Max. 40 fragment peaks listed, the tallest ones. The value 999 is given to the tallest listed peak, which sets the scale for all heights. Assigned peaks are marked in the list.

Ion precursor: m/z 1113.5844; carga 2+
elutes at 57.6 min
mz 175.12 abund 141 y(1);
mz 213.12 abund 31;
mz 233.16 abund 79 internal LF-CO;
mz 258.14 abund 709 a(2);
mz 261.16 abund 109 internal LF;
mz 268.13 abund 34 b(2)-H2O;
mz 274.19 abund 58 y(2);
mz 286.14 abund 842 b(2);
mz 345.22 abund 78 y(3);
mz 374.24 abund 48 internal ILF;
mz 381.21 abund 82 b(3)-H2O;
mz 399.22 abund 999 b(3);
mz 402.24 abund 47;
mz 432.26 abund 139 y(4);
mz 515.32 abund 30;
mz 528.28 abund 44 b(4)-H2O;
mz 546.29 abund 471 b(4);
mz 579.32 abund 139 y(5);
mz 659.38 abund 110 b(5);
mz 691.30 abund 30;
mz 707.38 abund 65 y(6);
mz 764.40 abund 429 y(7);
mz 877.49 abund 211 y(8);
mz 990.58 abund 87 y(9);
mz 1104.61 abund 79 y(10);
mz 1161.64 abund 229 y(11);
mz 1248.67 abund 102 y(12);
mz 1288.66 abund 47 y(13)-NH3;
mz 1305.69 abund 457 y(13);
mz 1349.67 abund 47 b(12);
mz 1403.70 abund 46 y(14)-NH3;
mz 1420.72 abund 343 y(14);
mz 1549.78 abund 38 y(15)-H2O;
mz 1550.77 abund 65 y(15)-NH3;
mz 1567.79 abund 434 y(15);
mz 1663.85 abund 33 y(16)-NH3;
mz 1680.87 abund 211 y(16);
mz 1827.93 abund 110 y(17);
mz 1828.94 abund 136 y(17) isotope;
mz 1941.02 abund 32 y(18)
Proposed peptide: (+57.02)-DILFLFDGSGNLLGQFSAVR
Estimated probability: 0.65
Close rivals: another sequence or form 0.35

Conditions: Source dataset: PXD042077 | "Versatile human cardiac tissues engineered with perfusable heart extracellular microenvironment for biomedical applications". Origin (species): Sus scrofa domesticus. Sample conditions: material: decellularized heart extracellular matrix hydrogel. The protease used was trypsin. MS/MS on Q Exactive HF, fragmentation by HCD.